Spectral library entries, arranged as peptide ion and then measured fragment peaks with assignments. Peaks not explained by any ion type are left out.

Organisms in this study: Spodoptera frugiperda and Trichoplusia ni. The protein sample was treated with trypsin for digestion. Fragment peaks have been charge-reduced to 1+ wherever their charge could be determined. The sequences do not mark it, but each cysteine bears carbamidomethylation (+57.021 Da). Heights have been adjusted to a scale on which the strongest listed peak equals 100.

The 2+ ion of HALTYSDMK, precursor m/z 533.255
129.103 / 17.20 (y1-H2O), 130.087 / 10.32 (y1-NH3), 136.076 / 4.32 (imm(Y)), 147.113 / 27.91 (y1), 181.109 / 29.93 (a2), 209.104 / 73.10 (b2), 215.139 / 1.11 (internal LT), 237.122 / 1.98 (internal TY-CO)
260.143 / 5.35 (y2-H2O), 261.126 / 1.36 (y2-NH3), 265.118 / 2.41 (internal TY), 268.166 / 1.50 (internal ALT-H2O), 278.154 / 64.26 (y2), 286.176 / 3.51 (internal ALT), 304.177 / 21.17 (b3-H2O), 322.188 / 15.59 (b3)
348.120 / 1.75 (internal YSD-H2O), 366.130 / 4.46 (internal YSD), 375.171 / 1.01 (y3-H2O), 393.181 / 6.94 (y3), 405.225 / 9.19 (b4-H2O), 423.236 / 10.39 (b4), 467.178 / 5.66 (internal TYSD), 480.212 / 12.70 (y4)
558.306 / 1.86 (a5), 568.289 / 5.98 (b5-H2O), 586.300 / 7.70 (b5), 625.265 / 1.20 (y5-H2O), 643.275 / 13.11 (y5), 655.322 / 4.06 (b6-H2O), 673.330 / 4.26 (b6), 726.315 / 2.52 (y6-H2O)
744.325 / 26.98 (y6), 770.349 / 17.48 (b7-H2O), 788.358 / 64.01 (b7), 839.398 / 5.24 (y7-H2O), 857.408 / 71.48 (y7), 891.407 / 3.73 (a8), 901.386 / 2.85 (b8-H2O), 910.432 / 3.84 (y8-H2O)
919.401 / 7.14 (b8), 928.446 / 65.09 (y8), 1065.504 / 100.00 (parent)
Probability correct: 0.99

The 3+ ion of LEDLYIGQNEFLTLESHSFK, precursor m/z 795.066
120.081 / 15.39 (imm(F)), 129.102 / 4.20 (y1-H2O), 136.076 / 29.76 (imm(Y)), 147.113 / 4.87 (y1), 186.087 / 9.21 (internal GQ), 201.125 / 16.06 (internal DL-CO), 215.138 / 48.93 (a2), 229.119 / 16.36 (internal DL)
243.135 / 28.34 (b2), 244.094 / 7.57 (internal NE), 277.155 / 8.64 (y2-NH3), 294.182 / 5.39 (y2), 358.161 / 100.00 (b3), 381.213 / 14.76 (y3), 392.182 / 17.35 (internal DLY), 429.172 / 6.71 (internal GQNE)
443.253 / 8.47 (a4), 471.245 / 6.24 (b4), 518.268 / 15.72 (y4), 521.229 / 8.58 (internal EDLY), 605.308 / 36.01 (y5), 634.308 / 6.98 (b5), 734.348 / 23.46 (y6), 781.882 / 7.06 (y13-NH3^2)
847.434 / 41.19 (y7), 948.474 / 91.70 (y8), 1061.568 / 55.96 (y9), 1208.629 / 46.53 (y10), 1337.677 / 5.73 (y11), 1451.720 / 28.91 (y12), 1636.801 / 27.91 (y14)
Probability correct: 0.99

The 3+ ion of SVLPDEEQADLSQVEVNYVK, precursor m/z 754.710
129.102 / 3.51 (y1-H2O), 130.086 / 4.36 (y1-NH3), 136.076 / 4.27 (imm(Y)), 147.113 / 11.33 (y1), 159.113 / 61.18 (a2), 183.113 / 7.01 (internal LS-H2O), 187.108 / 76.37 (b2), 201.123 / 8.47 (internal LS)
213.087 / 12.19 (internal PD), 214.119 / 3.35 (internal VN), 216.098 / 16.61 (internal SQ), 229.118 / 10.30 (internal DL), 240.098 / 3.71 (internal EQ-H2O), 246.182 / 13.68 (y2), 250.119 / 3.12 (internal NY-CO), 258.109 / 3.36 (internal EQ)
278.112 / 5.87 (internal NY), 300.192 / 21.88 (b3), 315.130 / 3.68 (internal QAD), 328.190 / 1.81 (internal VEV), 342.130 / 25.02 (internal PDE), 374.120 / 3.15 (internal DEE), 377.182 / 12.88 (internal VNY), 409.245 / 16.50 (y3)
442.230 / 4.13 (internal VEVN), 455.215 / 3.81 (internal LPDE), 471.172 / 32.01 (internal PDEE), 523.289 / 35.45 (y4), 599.231 / 26.39 (internal PDEEQ), 622.359 / 34.08 (y5), 641.313 / 5.46 (b6), 670.267 / 17.74 (internal PDEEQA)
751.400 / 100.00 (y6), 770.360 / 6.50 (b7), 850.470 / 95.46 (y7), 960.516 / 13.84 (y8-H2O), 961.500 / 23.08 (y8-NH3), 973.451 / 4.66 (y17-NH3^2), 978.528 / 33.79 (y8), 1047.553 / 2.80 (y9-H2O)
1048.535 / 7.32 (y9-NH3), 1065.559 / 74.17 (y9), 1084.480 / 34.16 (b10), 1178.648 / 10.89 (y10), 1197.567 / 4.48 (b11), 1266.595 / 1.79 (b12-H2O), 1293.669 / 19.89 (y11), 1475.734 / 3.14 (y13-NH3)
1492.757 / 7.12 (y13), 1962.933 / 15.93 (y17)
Probability correct: 0.99